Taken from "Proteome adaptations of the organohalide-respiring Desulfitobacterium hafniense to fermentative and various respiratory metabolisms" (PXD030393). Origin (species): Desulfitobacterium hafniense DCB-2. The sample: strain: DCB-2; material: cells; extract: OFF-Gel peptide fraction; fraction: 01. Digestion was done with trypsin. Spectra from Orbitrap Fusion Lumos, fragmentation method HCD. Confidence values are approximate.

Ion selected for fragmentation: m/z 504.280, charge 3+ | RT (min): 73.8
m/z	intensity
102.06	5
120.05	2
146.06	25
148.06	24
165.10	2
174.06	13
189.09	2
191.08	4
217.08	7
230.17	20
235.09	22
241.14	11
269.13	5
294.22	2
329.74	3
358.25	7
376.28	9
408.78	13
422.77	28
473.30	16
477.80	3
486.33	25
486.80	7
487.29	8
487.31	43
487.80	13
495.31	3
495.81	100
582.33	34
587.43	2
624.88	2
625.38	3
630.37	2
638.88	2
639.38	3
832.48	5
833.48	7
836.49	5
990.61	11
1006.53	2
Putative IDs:
- (tmt)-K(tmt)AGEEW(kyn)LSE - very likely
Modifications: a TMT 6/10/11-plex tag on the N-terminus, a TMT 6/10/11-plex tag on K1 and oxidation to kynurenine on W6
Elemental formula: C61[13C]8H109N13[15N]2O22
Calculated monoisotopic mass: 1509.8081 Da
Backbone bonds with an ion: 8 of 8
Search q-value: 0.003
Taxon: Desulfitobacterium hafniense
Measured neutral mass: 1509.818 Da
Order taken from the database: none
Interpreted peaks:
immonium E: 102.06
y1: 148.06
y2-H2O: 217.08
tag ion: 230.17
y2: 235.09
b1^2+: 294.22
b2^2+: 329.74
b3^2+: 358.25
b4^2+: 422.77
b5^2+: 487.29
b6^2+: 582.33
b1: 587.43
b7^2+: 638.88
b7^2+ iso1: 639.38